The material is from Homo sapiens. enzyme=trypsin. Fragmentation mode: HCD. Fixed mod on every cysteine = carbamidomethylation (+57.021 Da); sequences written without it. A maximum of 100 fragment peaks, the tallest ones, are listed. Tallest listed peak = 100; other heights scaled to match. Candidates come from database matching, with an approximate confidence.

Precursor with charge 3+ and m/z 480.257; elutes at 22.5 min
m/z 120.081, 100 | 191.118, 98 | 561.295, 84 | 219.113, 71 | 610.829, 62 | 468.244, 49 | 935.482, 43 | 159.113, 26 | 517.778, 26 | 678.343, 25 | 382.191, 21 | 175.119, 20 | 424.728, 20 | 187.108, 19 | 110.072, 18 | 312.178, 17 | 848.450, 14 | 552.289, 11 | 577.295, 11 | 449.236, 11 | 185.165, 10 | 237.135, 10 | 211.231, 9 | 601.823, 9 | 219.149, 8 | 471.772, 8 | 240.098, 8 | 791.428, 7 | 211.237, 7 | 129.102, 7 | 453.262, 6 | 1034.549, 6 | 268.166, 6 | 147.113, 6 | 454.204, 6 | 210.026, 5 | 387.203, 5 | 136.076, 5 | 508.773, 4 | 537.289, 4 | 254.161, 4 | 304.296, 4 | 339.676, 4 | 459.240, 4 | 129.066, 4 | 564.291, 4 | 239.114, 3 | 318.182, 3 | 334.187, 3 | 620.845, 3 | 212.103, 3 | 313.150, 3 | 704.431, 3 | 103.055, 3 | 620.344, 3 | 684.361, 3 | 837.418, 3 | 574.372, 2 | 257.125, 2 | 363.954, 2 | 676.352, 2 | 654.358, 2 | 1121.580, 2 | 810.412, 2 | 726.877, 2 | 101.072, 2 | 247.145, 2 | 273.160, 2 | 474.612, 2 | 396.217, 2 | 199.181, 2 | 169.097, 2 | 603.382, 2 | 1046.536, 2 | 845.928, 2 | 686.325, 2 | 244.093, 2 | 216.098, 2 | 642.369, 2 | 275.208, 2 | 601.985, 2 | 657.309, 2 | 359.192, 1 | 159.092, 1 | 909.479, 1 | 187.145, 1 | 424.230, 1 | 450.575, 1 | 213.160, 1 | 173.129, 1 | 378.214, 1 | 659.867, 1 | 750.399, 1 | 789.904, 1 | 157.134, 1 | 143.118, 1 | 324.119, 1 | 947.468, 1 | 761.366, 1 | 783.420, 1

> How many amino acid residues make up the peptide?
13 residues in total.

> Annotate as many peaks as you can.
ion	m/z
y_1	175.12
y_2	312.18
y_3	449.24
y_4	577.30
y_5	678.34
y_5++	339.68
y_6	791.43
y_6++	396.22
y_7	848.45
y_7++	424.73
y_8	935.48
y_8++	468.24
y_9	1034.55
y_9++	517.78
y_10	1121.58
y_10++	561.30
y_11++	610.83
y_12++	684.36
b_2	219.11
b_3	318.18
b_11++	564.29
y_8-H2O++	459.24
y_9-H2O++	508.77
y_10-H2O++	552.29
y_11-H2O++	601.82
b_4-H2O	387.20
a_2	191.12
int(VS-CO)	159.11
int(VS-H2O)	169.10
int(VS)	187.11
int(FV-CO)	219.15
int(FV)	247.15
int(SGLT)	359.19
imm. Q	101.07
imm. H	110.07
imm. F	120.08

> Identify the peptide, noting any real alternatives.
- AFVSVSGLTQHHR (confidence 99%)